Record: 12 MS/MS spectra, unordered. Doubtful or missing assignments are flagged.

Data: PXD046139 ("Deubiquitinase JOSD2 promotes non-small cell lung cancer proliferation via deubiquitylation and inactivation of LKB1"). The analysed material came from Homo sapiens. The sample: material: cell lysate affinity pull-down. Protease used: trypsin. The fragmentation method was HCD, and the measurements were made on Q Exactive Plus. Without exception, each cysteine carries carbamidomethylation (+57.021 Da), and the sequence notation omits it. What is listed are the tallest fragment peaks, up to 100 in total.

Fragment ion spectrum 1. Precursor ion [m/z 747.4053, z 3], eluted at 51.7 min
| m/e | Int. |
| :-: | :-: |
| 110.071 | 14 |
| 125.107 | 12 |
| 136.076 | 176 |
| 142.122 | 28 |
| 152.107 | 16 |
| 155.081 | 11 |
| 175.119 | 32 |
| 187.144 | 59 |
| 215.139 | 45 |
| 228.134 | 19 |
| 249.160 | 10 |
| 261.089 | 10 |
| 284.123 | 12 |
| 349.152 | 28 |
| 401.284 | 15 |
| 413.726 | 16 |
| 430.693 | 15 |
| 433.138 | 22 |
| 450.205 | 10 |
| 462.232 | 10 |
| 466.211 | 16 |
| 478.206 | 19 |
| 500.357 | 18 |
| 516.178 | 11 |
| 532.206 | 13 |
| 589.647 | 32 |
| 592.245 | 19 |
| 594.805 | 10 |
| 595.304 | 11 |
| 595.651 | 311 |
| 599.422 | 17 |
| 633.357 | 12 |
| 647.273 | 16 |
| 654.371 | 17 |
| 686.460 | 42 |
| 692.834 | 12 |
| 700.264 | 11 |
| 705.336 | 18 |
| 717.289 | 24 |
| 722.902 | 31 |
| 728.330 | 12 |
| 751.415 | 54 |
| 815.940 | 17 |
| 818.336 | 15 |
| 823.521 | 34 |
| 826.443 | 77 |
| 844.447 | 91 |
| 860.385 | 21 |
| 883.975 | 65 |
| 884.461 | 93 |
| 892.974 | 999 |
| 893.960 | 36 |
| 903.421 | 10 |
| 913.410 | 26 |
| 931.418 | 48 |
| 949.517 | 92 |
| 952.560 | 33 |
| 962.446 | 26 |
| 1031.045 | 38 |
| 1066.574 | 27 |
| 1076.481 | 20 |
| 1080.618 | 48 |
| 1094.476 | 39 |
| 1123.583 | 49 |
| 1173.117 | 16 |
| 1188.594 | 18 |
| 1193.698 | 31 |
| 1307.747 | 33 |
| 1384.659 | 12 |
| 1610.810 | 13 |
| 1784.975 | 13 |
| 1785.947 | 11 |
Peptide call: INIPTHSGPAAEILPGPLEGTR
Match probability: 60%
Assignments:
175.119  y1
462.232  y4
826.443  y8
413.726  y8^2+
228.134  b2
1188.594  b12
594.805  b12^2+
892.974  y18-H2O^2+
110.071  imm. H
595.304  b12^2+ isotope

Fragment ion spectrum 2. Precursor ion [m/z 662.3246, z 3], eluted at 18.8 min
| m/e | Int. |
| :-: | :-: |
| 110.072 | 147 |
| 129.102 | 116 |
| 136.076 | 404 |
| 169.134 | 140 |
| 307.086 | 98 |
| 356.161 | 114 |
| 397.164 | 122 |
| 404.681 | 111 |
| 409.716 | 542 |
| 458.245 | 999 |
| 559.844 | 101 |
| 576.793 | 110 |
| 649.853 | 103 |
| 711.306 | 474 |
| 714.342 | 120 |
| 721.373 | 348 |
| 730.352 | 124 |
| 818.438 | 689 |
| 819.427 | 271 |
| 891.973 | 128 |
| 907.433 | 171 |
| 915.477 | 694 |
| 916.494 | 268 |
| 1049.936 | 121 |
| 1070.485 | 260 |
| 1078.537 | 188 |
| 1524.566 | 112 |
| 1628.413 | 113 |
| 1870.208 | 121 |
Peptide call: MQHWQPVYPPPSHPQR
Match probability: 90%
Elemental formula: C91H129N27O22S
Precursor error: -0.3 ppm
Protein: Protein PRRC2B (PRRC2B, Q5JSZ5)
Organism: Homo sapiens
Stretches of unproven order: M1-H3, W4-Q5, P11-R16
Assignments:
721.373  y6
818.438  y7
409.716  y7^2+
915.477  y8
458.245  y8^2+
1078.537  y9
397.164  b3
711.306  b5
356.161  b5^2+
404.681  b6^2+
907.433  b7
1070.485  b8
110.072  imm. H
136.076  imm. Y

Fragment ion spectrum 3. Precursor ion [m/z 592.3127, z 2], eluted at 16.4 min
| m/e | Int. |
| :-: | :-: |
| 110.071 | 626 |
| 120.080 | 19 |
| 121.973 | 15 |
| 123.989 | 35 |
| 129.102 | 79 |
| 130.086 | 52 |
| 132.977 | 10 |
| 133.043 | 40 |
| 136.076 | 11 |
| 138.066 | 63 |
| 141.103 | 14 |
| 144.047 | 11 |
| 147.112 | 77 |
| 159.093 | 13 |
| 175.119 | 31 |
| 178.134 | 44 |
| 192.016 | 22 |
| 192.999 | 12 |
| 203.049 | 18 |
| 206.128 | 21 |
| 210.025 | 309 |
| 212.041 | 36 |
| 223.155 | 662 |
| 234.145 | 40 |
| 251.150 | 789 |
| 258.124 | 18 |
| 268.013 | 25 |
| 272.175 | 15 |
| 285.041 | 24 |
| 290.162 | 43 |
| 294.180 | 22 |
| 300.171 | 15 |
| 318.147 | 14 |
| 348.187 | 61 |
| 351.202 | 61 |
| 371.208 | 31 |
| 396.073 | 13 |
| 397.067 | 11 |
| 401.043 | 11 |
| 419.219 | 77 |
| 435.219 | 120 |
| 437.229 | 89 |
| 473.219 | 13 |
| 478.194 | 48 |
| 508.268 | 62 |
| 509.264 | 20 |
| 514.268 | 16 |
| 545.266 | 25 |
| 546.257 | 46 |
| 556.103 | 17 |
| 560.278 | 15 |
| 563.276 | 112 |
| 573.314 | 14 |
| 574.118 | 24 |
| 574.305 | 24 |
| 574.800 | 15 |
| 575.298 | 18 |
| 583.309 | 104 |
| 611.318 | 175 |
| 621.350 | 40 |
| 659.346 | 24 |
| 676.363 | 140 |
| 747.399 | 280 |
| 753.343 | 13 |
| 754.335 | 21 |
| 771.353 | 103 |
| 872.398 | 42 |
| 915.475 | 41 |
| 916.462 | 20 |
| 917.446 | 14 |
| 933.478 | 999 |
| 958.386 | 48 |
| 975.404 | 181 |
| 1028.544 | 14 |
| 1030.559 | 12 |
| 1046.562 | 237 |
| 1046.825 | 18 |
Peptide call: HLWAIQSGGSK
Match probability: 99%
Elemental formula: C53H82N16O15
Precursor error: -3.1 ppm
Protein: Cytoplasmic dynein 2 intermediate chain 1 (DYNC2I1, Q8WVS4)
Organism: Homo sapiens
Stretches of unproven order: none
Assignments:
147.112  y1
234.145  y2
348.187  y4
435.219  y5
563.276  y6
676.363  y7
747.399  y8
933.478  y9
1046.562  y10
251.150  b2
437.229  b3
508.268  b4
621.350  b5
129.102  y1-H2O
130.086  y1-NH3
545.266  y6-H2O
546.257  y6-NH3
915.475  y9-H2O
1028.544  y10-H2O
419.219  b3-H2O
223.155  a2
583.309  prec-H2O^2+
258.124  int(WA)
272.175  int(LW-CO)
300.171  int(LW)
371.208  int(LWA)
110.071  imm. H
159.093  imm. W

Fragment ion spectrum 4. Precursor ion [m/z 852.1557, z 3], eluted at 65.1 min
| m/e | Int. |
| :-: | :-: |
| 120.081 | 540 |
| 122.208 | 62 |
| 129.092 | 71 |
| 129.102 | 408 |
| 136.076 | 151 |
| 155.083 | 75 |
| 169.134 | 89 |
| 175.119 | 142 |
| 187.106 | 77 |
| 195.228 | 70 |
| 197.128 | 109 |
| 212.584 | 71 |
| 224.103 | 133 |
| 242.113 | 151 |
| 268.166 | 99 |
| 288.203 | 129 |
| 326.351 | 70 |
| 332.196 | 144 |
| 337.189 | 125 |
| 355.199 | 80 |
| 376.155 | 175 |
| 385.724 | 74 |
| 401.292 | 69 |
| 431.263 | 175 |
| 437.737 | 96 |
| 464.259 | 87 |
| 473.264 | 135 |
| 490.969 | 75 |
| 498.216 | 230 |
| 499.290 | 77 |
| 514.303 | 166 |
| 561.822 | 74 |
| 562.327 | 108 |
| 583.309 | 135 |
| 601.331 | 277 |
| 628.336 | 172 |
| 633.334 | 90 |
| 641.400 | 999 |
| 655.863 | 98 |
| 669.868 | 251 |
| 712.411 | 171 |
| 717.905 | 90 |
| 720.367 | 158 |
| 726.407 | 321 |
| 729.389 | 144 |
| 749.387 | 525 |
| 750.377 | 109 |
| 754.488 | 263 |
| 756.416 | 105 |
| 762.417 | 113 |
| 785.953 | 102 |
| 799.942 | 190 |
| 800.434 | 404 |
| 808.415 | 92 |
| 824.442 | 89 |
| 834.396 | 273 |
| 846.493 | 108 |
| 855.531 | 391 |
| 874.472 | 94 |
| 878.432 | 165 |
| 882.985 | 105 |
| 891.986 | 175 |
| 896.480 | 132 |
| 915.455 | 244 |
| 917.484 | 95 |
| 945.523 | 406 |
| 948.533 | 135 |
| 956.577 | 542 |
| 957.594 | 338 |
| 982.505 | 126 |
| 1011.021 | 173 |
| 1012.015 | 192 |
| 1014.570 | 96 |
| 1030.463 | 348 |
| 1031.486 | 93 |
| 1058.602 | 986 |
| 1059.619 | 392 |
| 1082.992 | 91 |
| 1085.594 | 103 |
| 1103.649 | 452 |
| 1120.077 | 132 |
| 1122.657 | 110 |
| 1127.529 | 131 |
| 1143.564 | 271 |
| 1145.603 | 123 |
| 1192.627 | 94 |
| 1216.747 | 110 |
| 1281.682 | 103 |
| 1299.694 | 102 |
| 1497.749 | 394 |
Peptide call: KQEIEKPVAVSELFTTLPIVQGK
Match probability: 99%
Elemental formula: C117H196N28O35
Precursor error: +1.4 ppm
Protein: Ribonuclease P protein subunit p30 (RPP30, P78346)
Organism: Homo sapiens
Stretches of unproven order: K1-I4, P7-V10, S11-E12, P18-I19, Q21-K23
Assignments:
332.196  y3
431.263  y4
641.400  y6
754.488  y7
855.531  y8
956.577  y9
1103.649  y10
1216.747  y11
499.290  b4
628.336  b5
756.416  b6
1122.657  b10
561.822  b10^2+
669.868  b12^2+
726.407  b13^2+
799.942  b14^2+
129.102  y1-H2O
187.106  y2-NH3
120.081  b2-H2O^2+
717.905  b13-NH3^2+
891.986  b16-H2O^2+
948.533  b17-H2O^2+
846.493  prec-NH3^3+
268.166  int(PVA)
337.189  int(EKP-H2O)
355.199  int(EKP)
583.309  int(PVAVSE)

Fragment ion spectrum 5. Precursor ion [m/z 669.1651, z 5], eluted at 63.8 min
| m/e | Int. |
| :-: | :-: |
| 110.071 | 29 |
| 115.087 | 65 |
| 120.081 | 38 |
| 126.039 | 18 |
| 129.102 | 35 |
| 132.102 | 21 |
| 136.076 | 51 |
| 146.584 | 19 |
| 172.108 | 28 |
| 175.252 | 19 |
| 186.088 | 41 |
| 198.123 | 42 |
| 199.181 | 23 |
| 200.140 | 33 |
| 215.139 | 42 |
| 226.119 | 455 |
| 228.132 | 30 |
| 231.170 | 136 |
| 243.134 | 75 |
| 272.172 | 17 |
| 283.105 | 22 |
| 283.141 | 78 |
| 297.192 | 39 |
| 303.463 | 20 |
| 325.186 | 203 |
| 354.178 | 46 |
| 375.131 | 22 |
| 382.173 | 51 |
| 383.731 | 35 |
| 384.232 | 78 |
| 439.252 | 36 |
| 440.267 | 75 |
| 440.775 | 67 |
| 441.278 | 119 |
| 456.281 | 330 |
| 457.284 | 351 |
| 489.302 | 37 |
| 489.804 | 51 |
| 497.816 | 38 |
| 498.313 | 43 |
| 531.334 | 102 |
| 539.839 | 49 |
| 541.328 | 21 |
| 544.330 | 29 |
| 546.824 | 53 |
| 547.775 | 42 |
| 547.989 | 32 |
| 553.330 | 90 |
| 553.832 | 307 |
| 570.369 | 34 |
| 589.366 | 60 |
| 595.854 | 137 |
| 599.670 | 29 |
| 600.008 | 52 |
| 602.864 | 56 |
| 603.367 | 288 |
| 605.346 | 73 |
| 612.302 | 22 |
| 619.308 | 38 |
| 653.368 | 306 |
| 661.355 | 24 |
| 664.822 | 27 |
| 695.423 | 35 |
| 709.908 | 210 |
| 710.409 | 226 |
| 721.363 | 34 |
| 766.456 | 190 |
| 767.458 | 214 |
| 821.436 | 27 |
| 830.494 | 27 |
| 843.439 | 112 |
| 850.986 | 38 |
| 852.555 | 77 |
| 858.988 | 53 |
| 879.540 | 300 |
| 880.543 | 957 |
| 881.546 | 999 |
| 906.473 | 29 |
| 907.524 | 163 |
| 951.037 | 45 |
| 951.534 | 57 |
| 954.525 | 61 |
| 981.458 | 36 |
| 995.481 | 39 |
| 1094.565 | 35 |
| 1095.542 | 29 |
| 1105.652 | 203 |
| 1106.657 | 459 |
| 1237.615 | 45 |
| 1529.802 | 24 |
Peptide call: KIGELEVGQMENISPGQIIDEPIRPVNIPR
Match probability: 90%
Elemental formula: C146H245N41O46S
Precursor error: +2.3 ppm
Protein: Unconventional myosin-Va (MYO5A, Q9Y4I1)
Organism: Homo sapiens
Stretches of unproven order: K1-L5, E6-Q9, M10-N12, P22-R24, P25-I28, P29-R30
Assignments:
272.172  y2
695.423  y6
531.334  y9^2+
595.854  y10^2+
653.368  y11^2+
709.908  y12^2+
766.456  y13^2+
830.494  y14^2+
858.988  y15^2+
907.524  y16^2+
605.346  y16^3+
951.037  y17^2+
541.328  b5
954.525  b9
664.822  b12^2+
721.363  b13^2+
1237.615  b23-NH3^2+
710.409  y12^2+ isotope
951.534  y17^2+ isotope

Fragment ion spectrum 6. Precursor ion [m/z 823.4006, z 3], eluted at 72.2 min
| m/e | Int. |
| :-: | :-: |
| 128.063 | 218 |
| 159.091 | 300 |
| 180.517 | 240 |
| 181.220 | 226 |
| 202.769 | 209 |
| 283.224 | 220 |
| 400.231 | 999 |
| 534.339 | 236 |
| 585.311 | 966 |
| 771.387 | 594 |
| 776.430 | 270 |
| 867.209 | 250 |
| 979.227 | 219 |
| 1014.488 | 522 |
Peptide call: GRPEWAWLGLCQGWWGQPGAR
Match probability: 60%
Assignments:
400.231  y4
585.311  y6
771.387  y7
1014.488  y9
159.091  imm. W

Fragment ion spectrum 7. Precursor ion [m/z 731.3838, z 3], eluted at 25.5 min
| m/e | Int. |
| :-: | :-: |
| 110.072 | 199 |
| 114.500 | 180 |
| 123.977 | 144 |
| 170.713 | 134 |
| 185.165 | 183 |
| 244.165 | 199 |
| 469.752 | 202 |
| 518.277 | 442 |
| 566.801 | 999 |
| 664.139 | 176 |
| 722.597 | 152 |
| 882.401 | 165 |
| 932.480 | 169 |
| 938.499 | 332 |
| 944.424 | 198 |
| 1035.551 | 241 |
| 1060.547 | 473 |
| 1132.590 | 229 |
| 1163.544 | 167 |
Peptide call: KLQVYEGGGQPPPQDLPGSPK
Match probability: 90%
Elemental formula: C98H154N26O31
Precursor error: +1.0 ppm
Protein: Kinesin-like protein KIF18B (KIF18B, Q86Y91)
Organism: Homo sapiens
Stretches of unproven order: K1-G9, P13-S19, P20-K21
Assignments:
244.165  y2
938.499  y9
469.752  y9^2+
1035.551  y10
518.277  y10^2+
1132.590  y11
566.801  y11^2+
932.480  b9
1060.547  b10

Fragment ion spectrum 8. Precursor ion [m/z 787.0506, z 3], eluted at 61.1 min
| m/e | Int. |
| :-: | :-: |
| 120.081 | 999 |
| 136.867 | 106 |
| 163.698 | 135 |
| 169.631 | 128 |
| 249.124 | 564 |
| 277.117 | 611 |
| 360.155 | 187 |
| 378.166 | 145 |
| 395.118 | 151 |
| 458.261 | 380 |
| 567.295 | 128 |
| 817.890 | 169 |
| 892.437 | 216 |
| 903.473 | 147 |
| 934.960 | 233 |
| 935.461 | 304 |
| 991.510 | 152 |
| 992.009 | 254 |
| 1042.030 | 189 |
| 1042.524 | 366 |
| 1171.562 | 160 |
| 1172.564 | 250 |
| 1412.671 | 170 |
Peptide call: FETIFSNLHVADNANLDPVDK
Match probability: 90%
Elemental formula: C105H159N27O35
Precursor error: -8.1 ppm
Stretches of unproven order: F1-E2, F5-V10, A11-D17, P18-K21
Assignments:
458.261  y4
1171.562  y11
934.960  y17^2+
991.510  y18^2+
1042.030  y19^2+
277.117  b2
378.166  b3
360.155  b3-H2O
935.461  b8-NH3
249.124  a2
120.081  imm. F
992.009  y18^2+ isotope
1042.524  y19^2+ isotope

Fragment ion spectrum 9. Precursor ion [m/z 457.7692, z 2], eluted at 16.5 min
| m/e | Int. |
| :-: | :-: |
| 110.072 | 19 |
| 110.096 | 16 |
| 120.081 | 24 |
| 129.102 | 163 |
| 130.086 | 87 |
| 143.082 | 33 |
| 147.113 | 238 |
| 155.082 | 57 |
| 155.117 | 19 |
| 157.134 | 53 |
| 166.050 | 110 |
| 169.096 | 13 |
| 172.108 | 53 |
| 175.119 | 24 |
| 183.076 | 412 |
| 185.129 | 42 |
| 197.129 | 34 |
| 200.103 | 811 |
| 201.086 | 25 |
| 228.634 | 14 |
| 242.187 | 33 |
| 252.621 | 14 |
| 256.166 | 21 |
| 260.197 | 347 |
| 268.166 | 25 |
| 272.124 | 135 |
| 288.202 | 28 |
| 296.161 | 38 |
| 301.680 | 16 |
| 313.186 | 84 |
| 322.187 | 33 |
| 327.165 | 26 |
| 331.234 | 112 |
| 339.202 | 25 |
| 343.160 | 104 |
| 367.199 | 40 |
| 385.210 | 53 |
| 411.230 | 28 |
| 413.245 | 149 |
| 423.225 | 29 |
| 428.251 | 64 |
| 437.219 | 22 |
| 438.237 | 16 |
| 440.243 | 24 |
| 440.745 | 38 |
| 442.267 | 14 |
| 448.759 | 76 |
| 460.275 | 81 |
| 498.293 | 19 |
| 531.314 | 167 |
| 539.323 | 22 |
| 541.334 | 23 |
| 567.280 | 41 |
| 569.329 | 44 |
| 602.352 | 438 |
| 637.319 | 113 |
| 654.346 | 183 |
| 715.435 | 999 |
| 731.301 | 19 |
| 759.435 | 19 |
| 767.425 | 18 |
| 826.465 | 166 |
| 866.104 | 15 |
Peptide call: AQLAAEALK
Match probability: 99%
Elemental formula: C40H71N11O13
Precursor error: +0.6 ppm
Protein: Protein FAM193B (FAM193B, Q96PV7)
Organism: Homo sapiens
Stretches of unproven order: A1-Q2
Assignments:
147.113  y1
260.197  y2
331.234  y3
460.275  y4
531.314  y5
602.352  y6
301.680  y6^2+
715.435  y7
200.103  b2
313.186  b3
129.102  y1-H2O
130.086  y1-NH3
242.187  y2-H2O
442.267  y4-H2O
826.465  y8-NH3
413.245  y8-H2O^2+
183.076  b2-NH3
296.161  b3-NH3
367.199  b4-NH3
438.237  b5-NH3
567.280  b6-NH3
172.108  a2
448.759  prec-H2O^2+
143.082  int(AA)
157.134  int(LA-CO)
185.129  int(LA)
201.086  int(AE)
256.166  int(LAA)
272.124  int(AAE)
343.160  int(AAEA)
385.210  int(LAAE)

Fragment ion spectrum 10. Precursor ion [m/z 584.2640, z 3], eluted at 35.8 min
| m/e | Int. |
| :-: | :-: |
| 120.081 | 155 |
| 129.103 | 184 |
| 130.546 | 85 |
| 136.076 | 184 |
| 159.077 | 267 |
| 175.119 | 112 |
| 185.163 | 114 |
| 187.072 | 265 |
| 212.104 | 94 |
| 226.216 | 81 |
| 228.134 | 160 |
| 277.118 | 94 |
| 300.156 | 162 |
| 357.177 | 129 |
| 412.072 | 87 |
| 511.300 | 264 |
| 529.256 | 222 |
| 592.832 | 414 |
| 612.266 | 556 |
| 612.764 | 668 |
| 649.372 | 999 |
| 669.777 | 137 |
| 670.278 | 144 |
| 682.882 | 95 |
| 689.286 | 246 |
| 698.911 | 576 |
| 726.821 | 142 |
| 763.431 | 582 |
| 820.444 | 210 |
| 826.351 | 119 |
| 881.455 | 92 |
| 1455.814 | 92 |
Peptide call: DALLDPNWHCPPCR
Match probability: 99%
Elemental formula: C75H111N23O22S2
Precursor error: -0.8 ppm
Protein: Cell division cycle-associated protein 7 (CDCA7, Q9BWT1)
Organism: Homo sapiens
Stretches of unproven order: D1-A2, P6-W8, P11-C13
Assignments:
175.119  y1
529.256  y4
689.286  y5
826.351  y6
612.266  y9^2+
669.777  y10^2+
187.072  b2
300.156  b3
159.077  a2
612.764  y9^2+ isotope
670.278  y10^2+ isotope

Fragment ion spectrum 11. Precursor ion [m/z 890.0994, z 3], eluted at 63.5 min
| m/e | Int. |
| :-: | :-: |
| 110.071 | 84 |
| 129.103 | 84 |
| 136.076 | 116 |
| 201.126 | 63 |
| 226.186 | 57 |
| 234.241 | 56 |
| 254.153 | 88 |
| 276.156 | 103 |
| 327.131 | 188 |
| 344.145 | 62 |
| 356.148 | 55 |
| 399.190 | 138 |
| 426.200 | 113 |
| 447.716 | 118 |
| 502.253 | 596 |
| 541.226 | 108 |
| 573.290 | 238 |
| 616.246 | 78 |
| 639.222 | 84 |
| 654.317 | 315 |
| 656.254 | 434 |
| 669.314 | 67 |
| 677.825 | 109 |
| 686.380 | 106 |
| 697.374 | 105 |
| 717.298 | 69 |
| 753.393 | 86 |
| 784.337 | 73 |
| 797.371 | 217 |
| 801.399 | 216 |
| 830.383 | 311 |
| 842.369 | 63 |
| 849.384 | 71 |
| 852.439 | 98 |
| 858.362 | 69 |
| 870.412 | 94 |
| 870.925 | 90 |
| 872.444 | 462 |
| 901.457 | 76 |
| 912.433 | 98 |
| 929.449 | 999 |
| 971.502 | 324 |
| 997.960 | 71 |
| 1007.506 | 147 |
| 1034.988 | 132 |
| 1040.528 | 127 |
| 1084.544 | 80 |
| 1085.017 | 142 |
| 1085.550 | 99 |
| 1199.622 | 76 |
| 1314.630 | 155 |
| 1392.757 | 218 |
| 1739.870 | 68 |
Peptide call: KGEQCNIVPDNVDDIVADLAPEEK
Match probability: 99%
Elemental formula: C112H182N30O43S
Precursor error: +2.5 ppm
Protein: Spondin-1 (SPON1, Q9HCB6)
Organism: Homo sapiens
Stretches of unproven order: K1-N6, P9-V12, D14-I15, P21-E22, E23-K24
Assignments:
276.156  y2
502.253  y4
573.290  y5
686.380  y6
801.399  y7
872.444  y8
971.502  y9
1199.622  y11
1314.630  y12
870.412  y16^2+
717.298  b6
830.383  b7
929.449  b8
677.825  b12^2+
849.384  b15^2+
129.103  y1-H2O
426.200  b4-NH3
912.433  b8-NH3
669.314  b12-NH3^2+
784.337  b14-NH3^2+
901.457  a8
327.131  int(PDN)
344.145  int(DDI)
356.148  int(PEE)
541.226  int(PDNVD)
656.254  int(PDNVDD)

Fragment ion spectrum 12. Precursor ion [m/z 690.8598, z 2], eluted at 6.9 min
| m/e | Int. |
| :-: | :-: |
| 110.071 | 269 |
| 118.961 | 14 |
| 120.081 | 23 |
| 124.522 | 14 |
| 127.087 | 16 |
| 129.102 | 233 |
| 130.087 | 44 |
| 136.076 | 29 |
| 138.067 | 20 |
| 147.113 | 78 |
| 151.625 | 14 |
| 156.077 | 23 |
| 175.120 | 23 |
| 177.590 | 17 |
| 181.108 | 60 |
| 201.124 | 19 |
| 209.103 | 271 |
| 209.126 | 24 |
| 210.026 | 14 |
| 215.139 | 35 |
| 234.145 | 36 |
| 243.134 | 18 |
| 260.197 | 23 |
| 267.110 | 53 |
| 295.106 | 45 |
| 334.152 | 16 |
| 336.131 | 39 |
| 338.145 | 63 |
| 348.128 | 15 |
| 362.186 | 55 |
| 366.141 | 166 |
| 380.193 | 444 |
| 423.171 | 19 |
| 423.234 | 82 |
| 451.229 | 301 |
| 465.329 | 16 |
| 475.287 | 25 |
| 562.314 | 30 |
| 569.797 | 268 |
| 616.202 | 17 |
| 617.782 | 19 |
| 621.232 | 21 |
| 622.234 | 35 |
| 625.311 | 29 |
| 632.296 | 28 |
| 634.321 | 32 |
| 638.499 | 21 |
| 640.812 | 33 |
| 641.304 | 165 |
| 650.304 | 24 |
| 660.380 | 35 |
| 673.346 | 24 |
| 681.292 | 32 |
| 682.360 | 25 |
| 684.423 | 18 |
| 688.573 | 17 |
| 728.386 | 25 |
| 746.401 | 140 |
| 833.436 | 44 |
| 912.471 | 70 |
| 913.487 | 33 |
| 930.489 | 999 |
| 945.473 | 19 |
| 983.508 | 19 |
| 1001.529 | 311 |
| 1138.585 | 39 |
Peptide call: IEHAPSPSSGGTLK
Match probability: 99%
Elemental formula: C59H97N17O21
Precursor error: +0.4 ppm
Protein: Cyclin-dependent kinase 13 (CDK13, Q14004)
Organism: Homo sapiens
Stretches of unproven order: P7-S8, G10-T12
Assignments:
147.113  y1
260.197  y2
475.287  y5
562.314  y6
746.401  y8
833.436  y9
930.489  y10
1001.529  y11
1138.585  y12
569.797  y12^2+
634.321  y13^2+
243.134  b2
380.193  b3
451.229  b4
129.102  y1-H2O
130.087  y1-NH3
912.471  y10-H2O
983.508  y11-H2O
625.311  y13-H2O^2+
362.186  b3-H2O
215.139  a2
423.234  a4
181.108  int(HA-CO)
209.103  int(HA)
267.110  int(EH)
338.145  int(EHA)
110.071  imm. H